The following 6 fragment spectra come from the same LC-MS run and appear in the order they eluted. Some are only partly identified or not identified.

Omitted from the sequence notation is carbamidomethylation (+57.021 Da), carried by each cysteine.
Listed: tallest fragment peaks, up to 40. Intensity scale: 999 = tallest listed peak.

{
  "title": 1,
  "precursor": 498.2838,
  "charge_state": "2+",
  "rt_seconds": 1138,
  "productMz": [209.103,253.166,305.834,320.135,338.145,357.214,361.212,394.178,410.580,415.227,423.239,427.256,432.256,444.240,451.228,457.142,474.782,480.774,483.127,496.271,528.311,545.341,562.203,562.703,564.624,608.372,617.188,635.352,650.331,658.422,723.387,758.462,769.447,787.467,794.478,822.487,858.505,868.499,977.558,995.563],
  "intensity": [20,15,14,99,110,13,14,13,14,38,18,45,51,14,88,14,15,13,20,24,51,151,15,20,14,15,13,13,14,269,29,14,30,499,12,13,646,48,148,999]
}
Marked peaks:
995.563 → precursor
858.505 → y8
787.467 → y7
658.422 → y6
545.341 → y5
338.145 → b3
320.135 → b3-H2O
451.228 → b4
432.256 → y4
528.311 → y5-NH3
427.256 → AEII internal
415.227 → y4-NH3
769.447 → y7-H2O
209.103 → b2
635.352 → b6
Best hit: HAEIIASVR
Reliability: firm, 99%
Molecular formula: C43H74N14O13
Monoisotopic mass: 994.5560 Da
Share of listed intensity explained: 85%
Backbone bonds with an ion: 6 of 8
Precursor neutral mass: 994.553 Da
Residues the ladder does not order: S7-R9

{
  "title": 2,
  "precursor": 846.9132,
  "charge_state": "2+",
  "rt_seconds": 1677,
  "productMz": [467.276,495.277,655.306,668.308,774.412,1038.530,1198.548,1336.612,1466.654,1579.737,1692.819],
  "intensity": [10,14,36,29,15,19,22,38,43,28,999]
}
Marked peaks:
1692.819 → precursor
1466.654 → y13
655.306 → b5
668.308 → y12(2+)
1579.737 → y14
1198.548 → y11
1038.530 → y10
774.412 → y8
495.277 → b4
Best hit: ILMHCYTSGAELAAR
Reliability: good, 90%
Molecular formula: C72H117N21O22S2
Monoisotopic mass: 1691.8123 Da
Share of listed intensity explained: 96%
Backbone bonds with an ion: 6 of 14
Precursor neutral mass: 1691.812 Da
Residues the ladder does not order: Y6-T7, S8-R15

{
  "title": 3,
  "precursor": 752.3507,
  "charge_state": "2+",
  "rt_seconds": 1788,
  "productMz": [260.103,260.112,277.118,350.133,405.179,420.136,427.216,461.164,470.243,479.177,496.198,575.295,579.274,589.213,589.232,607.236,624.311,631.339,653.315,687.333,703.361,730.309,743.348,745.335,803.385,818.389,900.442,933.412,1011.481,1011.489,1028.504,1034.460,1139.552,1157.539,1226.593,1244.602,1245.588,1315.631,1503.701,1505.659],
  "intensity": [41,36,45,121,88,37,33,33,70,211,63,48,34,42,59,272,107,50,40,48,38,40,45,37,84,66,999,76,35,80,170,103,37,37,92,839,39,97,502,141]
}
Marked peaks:
1244.602 → y12
1503.701 → precursor
1034.460 → y10
1315.631 → y13
1226.593 → y12-H2O
933.412 → y9
470.243 → b5
818.389 → y8
575.295 → y5
743.348 → precursor-H2O(2+)
260.103 → b3
703.361 → y7
427.216 → PLTD internal
Best hit: MGAPLTDDGADEIAK
Reliability: firm, 99%
Molecular formula: C62H102N16O25S
Monoisotopic mass: 1502.6923 Da
Share of listed intensity explained: 41%
Backbone bonds with an ion: 7 of 14
Precursor neutral mass: 1502.687 Da
Residues the ladder does not order: M1-G2, P4-L5, G9-A10, D11-K15

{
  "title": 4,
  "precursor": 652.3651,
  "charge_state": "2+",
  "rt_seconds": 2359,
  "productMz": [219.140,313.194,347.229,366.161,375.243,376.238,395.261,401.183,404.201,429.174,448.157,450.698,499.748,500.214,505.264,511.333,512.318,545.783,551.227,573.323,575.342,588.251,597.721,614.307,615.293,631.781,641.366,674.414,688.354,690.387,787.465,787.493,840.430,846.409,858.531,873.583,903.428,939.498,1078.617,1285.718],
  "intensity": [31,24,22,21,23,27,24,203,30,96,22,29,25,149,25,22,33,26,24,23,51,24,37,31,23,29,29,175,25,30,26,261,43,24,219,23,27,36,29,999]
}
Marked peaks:
787.493 → y7
858.531 → y8
674.414 → y6
500.214 → b5-NH3
429.174 → b4-NH3
575.342 → y5
840.430 → b8-H2O
939.498 → b9-H2O
1078.617 → y10
347.229 → y3
Best hit: QPGYAIVEVSLK
Reliability: firm, 99%
Molecular formula: C60H98N14O18
Monoisotopic mass: 1302.7184 Da
Share of listed intensity explained: 36%
Backbone bonds with an ion: 6 of 11
Precursor neutral mass: 1302.716 Da
Residues the ladder does not order: Q1-P2, G3-Y4, E8-V9, S10-K12

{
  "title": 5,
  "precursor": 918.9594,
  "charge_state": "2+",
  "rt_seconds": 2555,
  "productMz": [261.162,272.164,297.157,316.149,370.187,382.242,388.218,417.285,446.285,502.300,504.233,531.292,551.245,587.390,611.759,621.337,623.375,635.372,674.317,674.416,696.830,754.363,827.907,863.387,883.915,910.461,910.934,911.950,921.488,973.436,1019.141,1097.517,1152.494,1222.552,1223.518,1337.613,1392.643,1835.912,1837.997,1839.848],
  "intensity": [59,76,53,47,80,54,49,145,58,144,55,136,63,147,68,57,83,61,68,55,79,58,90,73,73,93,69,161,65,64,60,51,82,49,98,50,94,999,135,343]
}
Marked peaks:
502.300 → b5
531.292 → y5
1392.643 → y15
910.461 → precursor-NH3(2+)
696.830 → y15(2+)
611.759 → y13(2+)
1222.552 → y13
Best hit: IAFIGLGNM(ox)GGGMAANQAK
Reliability: tentative, 50%
Runners-up: IAFIGLGNMGGGM(ox)AANQAK (speculative, 10%); something else (tentative, 40%)
Precursor neutral mass: 1835.904 Da

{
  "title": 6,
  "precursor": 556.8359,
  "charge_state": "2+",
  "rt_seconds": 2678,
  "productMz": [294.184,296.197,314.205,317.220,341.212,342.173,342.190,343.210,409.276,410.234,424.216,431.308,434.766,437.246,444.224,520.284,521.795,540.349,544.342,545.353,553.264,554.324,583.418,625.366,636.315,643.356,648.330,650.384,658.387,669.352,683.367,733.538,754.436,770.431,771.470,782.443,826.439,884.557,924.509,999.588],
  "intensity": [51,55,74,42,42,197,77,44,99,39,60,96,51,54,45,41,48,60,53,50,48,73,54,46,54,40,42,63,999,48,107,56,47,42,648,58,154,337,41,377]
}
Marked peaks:
658.387 → y6
771.470 → y7
999.588 → y9
884.557 → y8
683.367 → b6
314.205 → a3
544.342 → y5
754.436 → y7-NH3
317.220 → y3
Best hit: LDLLNNLVAK
Reliability: firm, 99%
Molecular formula: C50H89N13O15
Monoisotopic mass: 1111.6601 Da
Share of listed intensity explained: 58%
Backbone bonds with an ion: 7 of 9
Precursor neutral mass: 1111.657 Da
Residues the ladder does not order: V8-K10

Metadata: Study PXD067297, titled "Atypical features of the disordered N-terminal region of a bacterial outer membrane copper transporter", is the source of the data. Taxonomy: Caulobacter vibrioides NA1000. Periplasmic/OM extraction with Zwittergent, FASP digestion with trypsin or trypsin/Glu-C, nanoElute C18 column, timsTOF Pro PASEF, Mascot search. The sample: strain: NA1000; medium: PYE. Digestion protease: trypsin. What were the spectra measured on? timsTOF Pro.